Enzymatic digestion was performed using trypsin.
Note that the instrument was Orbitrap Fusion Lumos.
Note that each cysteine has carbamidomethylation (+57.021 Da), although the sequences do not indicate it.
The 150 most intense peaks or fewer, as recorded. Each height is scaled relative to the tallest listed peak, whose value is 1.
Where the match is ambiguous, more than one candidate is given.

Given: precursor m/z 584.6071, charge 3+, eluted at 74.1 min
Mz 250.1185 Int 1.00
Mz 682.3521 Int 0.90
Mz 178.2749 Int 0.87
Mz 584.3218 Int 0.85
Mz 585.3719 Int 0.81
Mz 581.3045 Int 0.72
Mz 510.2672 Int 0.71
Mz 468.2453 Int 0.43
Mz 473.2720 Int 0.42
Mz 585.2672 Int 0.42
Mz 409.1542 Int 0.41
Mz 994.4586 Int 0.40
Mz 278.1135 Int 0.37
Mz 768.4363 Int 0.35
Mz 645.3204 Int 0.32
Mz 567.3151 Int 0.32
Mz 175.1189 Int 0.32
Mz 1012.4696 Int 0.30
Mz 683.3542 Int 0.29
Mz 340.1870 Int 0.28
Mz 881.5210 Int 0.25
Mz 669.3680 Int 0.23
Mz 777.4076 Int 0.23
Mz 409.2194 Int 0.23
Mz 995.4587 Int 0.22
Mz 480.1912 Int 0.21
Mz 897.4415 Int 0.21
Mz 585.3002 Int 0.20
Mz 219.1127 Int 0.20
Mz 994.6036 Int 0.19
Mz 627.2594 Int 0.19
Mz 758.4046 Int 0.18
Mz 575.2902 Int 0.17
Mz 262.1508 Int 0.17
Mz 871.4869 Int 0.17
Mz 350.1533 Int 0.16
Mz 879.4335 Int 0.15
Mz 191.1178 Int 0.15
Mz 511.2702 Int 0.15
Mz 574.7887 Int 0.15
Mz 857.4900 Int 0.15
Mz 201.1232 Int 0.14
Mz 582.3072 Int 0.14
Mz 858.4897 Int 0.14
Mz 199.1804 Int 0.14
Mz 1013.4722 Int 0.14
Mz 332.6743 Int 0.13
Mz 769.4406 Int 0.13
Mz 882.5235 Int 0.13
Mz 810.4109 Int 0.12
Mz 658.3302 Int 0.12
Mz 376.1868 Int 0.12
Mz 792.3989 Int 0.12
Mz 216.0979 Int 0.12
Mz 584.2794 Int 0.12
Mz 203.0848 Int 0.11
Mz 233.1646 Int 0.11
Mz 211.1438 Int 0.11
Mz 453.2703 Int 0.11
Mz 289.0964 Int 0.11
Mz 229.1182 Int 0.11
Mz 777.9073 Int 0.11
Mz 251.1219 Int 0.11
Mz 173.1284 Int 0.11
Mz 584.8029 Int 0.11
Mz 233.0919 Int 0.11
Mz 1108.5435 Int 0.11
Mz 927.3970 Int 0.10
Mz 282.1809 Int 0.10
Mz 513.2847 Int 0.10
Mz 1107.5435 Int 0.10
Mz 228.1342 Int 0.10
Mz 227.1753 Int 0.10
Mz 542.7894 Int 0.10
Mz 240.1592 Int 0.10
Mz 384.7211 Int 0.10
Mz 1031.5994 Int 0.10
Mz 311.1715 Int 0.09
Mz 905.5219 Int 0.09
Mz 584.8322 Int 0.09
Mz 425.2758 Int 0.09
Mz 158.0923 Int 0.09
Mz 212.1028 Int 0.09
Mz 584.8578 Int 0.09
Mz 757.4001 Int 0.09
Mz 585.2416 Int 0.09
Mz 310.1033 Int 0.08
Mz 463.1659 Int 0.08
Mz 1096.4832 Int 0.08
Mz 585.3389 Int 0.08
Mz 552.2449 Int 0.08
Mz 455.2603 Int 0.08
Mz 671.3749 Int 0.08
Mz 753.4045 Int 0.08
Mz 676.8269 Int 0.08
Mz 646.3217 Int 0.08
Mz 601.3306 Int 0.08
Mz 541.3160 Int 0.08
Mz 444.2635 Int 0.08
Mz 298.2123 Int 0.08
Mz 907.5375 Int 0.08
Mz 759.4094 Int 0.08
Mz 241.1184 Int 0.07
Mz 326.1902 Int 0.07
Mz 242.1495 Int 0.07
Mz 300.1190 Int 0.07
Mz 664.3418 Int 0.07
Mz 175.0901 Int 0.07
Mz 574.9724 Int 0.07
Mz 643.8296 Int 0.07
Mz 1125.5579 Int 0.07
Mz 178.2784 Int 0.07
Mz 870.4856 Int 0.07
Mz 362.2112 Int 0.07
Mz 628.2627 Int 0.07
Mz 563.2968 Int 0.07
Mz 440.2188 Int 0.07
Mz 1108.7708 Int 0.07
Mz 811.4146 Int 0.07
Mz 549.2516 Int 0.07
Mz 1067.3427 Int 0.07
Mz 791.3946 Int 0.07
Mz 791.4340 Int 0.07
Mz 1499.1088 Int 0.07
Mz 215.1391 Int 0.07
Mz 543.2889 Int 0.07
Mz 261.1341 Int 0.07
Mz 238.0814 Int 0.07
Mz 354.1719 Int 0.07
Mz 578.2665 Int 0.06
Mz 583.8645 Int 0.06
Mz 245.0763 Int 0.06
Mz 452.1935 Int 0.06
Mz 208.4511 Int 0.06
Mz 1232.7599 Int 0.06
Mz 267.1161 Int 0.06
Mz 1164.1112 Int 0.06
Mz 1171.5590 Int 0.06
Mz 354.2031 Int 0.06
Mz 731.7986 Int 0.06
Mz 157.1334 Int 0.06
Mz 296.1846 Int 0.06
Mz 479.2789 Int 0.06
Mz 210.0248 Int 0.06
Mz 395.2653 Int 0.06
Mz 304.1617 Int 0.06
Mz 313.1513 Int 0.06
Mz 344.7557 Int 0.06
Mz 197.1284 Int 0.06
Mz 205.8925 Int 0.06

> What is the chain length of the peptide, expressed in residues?
Peptide length = 15 residues.

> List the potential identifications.
NYMAFLDSQTATFSR - 99%

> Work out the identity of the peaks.
| m/z | ion |
|---|---|
| 158.09 | y1-NH3+ |
| 175.09 | int(MA-CO) |
| 175.12 | y1+ |
| 191.12 | int(AF-CO) |
| 201.12 | int(LD-CO) |
| 203.08 | int(MA) |
| 216.10 | int(SQ) |
| 219.11 | int(AF) |
| 229.12 | int(LD) |
| 250.12 | a2+ |
| 251.12 | a2+ isotope |
| 262.15 | y2+ |
| 278.11 | b2+ |
| 332.67 | y6-H2O++ |
| 350.15 | int(MAF) |
| 376.19 | int(FLD) |
| 409.15 | b3+ |
| 409.22 | y3+ |
| 440.22 | y8-H2O++ |
| 452.19 | a4+ |
| 463.17 | b4-NH3+ |
| 480.19 | b4+ |
| 510.27 | y4+ |
| 511.27 | y4+ isotope |
| 563.30 | y5-H2O+ |
| 581.30 | y5+ |
| 582.31 | y5+ isotope |
| 627.26 | b5+ |
| 628.26 | b5+ isotope |
| 664.34 | y6-H2O+ |
| 682.35 | y6+ |
| 683.35 | y6+ isotope |
| 792.40 | y7-H2O+ |
| 810.41 | y7+ |
| 811.41 | y7+ isotope |
| 879.43 | y8-H2O+ |
| 897.44 | y8+ |
| 994.46 | y9-H2O+ |
| 995.46 | y9-H2O+ isotope |
| 1012.47 | y9+ |
| 1013.47 | y9+ isotope |
| 1107.54 | y10-H2O+ |
| 1108.54 | y10-H2O+ isotope |
| 1125.56 | y10+ |

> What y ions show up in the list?
y1, y2, y3, y4, y5, y6, y7, y8, y9 and y10.